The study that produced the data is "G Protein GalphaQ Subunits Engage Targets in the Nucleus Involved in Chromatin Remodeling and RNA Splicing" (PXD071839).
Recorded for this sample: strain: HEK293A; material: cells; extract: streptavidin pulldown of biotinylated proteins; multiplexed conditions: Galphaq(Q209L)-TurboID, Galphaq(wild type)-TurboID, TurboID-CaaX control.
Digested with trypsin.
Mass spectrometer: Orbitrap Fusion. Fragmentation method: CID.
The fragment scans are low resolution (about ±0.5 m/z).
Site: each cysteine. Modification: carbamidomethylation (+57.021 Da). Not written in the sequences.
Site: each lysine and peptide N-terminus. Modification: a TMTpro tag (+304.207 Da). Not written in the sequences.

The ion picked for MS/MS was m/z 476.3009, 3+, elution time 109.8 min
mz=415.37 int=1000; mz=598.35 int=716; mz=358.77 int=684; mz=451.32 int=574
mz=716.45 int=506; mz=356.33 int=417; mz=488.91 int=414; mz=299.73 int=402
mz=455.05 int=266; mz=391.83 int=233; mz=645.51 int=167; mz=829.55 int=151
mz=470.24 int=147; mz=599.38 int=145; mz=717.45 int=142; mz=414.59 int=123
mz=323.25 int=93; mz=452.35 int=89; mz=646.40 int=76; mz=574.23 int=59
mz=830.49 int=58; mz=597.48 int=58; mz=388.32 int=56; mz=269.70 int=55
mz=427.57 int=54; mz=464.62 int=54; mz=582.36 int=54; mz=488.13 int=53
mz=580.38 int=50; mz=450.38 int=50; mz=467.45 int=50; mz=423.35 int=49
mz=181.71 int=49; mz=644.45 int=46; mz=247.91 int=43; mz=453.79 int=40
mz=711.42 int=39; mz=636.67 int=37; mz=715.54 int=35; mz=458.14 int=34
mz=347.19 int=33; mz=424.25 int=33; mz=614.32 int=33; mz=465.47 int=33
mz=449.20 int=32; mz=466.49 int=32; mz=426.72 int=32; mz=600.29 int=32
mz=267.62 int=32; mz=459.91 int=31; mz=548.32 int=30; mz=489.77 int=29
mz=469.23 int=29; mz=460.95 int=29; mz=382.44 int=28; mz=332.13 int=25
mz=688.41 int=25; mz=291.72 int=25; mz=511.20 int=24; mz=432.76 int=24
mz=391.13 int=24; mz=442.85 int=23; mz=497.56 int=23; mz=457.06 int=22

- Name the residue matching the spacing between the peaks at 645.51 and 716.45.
  The step is 70.94; alanine (A) has residue mass 71.04 and matches it.

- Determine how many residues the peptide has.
  8 residues long.

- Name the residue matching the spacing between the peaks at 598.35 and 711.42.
  With a residue mass of 113.08, leucine or isoleucine (L/I) matches the gap of 113.07.

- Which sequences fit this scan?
  AVVAALM[+15.9949]K (prob. 0.95)

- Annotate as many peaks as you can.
  299.73 is y2++, 323.25 is b4++, 356.33 is y3++, 358.77 is b5++, 391.83 is y4++, 415.37 is b6++, 451.32 is y1+, 452.35 is y1+ M+1, 470.24 is p-H2O+++, 488.91 is b7++, 580.38 is y2-H2O+, 598.35 is y2+, 599.38 is y2+ M+1, 645.51 is b4+, 646.40 is b4+ M+1, 711.42 is y3+, 716.45 is b5+, 717.45 is b5+ M+1, 829.55 is b6+, 830.49 is b6+ M+1